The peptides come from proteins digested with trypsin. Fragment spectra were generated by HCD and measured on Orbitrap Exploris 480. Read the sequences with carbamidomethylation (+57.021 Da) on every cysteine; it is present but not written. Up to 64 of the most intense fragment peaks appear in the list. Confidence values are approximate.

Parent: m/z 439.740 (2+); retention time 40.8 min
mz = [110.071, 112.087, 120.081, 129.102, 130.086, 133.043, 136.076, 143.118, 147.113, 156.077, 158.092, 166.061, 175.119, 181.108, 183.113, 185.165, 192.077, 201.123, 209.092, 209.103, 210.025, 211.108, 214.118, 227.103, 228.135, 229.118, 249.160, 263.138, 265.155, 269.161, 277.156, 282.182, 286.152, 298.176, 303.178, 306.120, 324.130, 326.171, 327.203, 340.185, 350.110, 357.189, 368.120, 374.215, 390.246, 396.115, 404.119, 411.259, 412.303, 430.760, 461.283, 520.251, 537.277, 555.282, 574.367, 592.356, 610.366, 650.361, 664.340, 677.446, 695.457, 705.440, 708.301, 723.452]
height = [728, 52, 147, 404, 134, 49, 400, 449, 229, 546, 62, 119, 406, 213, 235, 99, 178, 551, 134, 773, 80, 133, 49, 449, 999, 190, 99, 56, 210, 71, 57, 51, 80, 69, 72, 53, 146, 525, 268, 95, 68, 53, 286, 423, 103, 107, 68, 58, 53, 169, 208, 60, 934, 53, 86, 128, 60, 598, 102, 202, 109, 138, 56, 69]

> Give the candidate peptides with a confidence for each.
EVIYAQR - confident

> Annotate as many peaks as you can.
{"y(1)": 175.12, "y(2)": 303.18, "y(3)": 374.22, "y(4)": 537.28, "y(5)": 650.36, "b(2)": 229.12, "y(1)-NH3": 158.09, "y(2)-NH3": 286.15, "y(3)-NH3": 357.19, "y(4)-NH3": 520.25, "b(2)-H2O": 211.11, "a(2)": 201.12, "immonium R-NH3": 112.09, "immonium Y": 136.08}

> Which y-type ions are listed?
y1, y2, y3, y4 and y5.

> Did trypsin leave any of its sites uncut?
No missed cleavages.

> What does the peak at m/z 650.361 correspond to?
The ion observed at m/z 650.361 is y(5). It represents the last 5 residues (IYAQR), charge 1+.

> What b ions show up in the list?
b2.